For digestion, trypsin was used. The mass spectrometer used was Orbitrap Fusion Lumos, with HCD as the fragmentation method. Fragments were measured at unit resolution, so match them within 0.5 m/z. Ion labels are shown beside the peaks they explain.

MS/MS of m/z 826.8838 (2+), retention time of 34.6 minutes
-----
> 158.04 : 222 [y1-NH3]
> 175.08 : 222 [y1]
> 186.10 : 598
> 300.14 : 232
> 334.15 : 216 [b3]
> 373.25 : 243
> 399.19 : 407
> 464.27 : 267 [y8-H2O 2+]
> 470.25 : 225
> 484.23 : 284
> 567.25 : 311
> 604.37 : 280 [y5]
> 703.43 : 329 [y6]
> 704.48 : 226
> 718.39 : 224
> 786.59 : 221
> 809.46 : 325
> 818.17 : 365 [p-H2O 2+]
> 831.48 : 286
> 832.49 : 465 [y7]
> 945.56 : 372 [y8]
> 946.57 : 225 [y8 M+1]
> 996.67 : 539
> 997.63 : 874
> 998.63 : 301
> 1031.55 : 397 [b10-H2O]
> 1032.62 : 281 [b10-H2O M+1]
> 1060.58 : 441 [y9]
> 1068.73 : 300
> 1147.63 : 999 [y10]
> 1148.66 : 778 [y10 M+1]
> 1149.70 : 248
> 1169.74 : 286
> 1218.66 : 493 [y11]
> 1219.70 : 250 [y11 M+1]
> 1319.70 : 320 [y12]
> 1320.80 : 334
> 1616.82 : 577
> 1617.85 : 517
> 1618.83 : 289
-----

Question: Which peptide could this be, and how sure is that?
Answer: EGM(+15.99)TASDLEVANMIR
Confidence: 99%

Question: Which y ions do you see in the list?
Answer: y1, y5, y6, y7, y8, y9, y10, y11 and y12.